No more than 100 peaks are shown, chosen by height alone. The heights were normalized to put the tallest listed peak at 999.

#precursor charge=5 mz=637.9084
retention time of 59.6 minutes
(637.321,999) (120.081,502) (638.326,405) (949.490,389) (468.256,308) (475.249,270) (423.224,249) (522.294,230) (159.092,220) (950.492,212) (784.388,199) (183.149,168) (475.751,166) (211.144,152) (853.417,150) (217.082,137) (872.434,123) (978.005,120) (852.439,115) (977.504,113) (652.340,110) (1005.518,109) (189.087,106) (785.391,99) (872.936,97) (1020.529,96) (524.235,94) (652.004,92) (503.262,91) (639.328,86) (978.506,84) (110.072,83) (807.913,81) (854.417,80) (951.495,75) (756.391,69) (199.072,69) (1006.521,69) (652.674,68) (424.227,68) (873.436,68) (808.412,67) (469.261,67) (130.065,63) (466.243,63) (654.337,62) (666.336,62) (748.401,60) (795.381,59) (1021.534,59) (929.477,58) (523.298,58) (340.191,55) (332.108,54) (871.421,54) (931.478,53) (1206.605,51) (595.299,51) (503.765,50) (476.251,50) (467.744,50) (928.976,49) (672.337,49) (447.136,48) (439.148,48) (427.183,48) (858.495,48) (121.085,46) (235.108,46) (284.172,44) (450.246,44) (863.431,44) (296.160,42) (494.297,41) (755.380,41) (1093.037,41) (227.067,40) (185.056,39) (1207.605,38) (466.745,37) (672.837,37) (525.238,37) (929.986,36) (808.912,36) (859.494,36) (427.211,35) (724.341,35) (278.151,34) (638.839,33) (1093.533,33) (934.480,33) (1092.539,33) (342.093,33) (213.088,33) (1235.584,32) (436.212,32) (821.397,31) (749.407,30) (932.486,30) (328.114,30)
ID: [Acetyl]-LGPDVDFSEDDPLEATVHWAPPTWPSHK, fairly confident
Modified residues: acetylation on the N-terminus | Chemical formula: C146H205N35O46 | Calculated monoisotopic mass: 3184.4778 Da | Intensity explained: 58% | Backbone bonds with an ion: 14 of 27 | Protein: Interleukin-27 receptor subunit alpha (IL27RA, Q6UWB1) | Residues: 133-160 | Organism: Homo sapiens | Stretches of unproven order: L1-E9, A15-V17, P25-S26, H27-K28
Annotated peaks:
H immonium 110.072
F immonium 120.081
F immonium 13C 121.085
W immonium 159.092
internal PL-CO 183.149
internal SE-CO 189.087
internal SE-H2O 199.072
internal PL 211.144
internal PD 213.088
internal SE 217.082
internal FS 235.108
internal PPT-H2O 278.151
y2 284.172
internal PPT 296.160
internal DDP 328.114
internal SED 332.108
internal PDVD 427.183
internal SEDD 447.136
y4-H2O 450.246
y8-H2O++ 466.243
y8-H2O++ 13C 466.745
y4 468.256
y4 13C 469.261
y8++ 475.249
y8++ 13C 475.751
y8++ 13C2 476.251
y10-NH3++ 595.299
y17+++ 652.004
y17+++ 13C 652.340
y17+++ 13C2 652.674
y5 654.337
y11++ 672.337
y11++ 13C 672.837
y6 755.380
y14++ 807.913
y14++ 13C 808.412
y14++ 13C2 808.912
y7 852.439
y15-H2O++ 863.431
y15++ 872.434
y15++ 13C 872.936
y15++ 13C2 873.436
y16++ 928.976
y16++ 13C 929.477
y16++ 13C2 929.986
y8-H2O 931.478
y8-H2O 13C 932.486
y8 949.490
y8 13C 950.492
y8 13C2 951.495
y17++ 977.504
y17++ 13C 978.005
y17++ 13C2 978.506
y9 1020.529
y9 13C 1021.534
y19++ 1092.539
y19++ 13C 1093.037
y19++ 13C2 1093.533
y10 1206.605
y10 13C 1207.605

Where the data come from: Sample origin: Homo sapiens. Digestion protease: trypsin. The fragments were produced by HCD.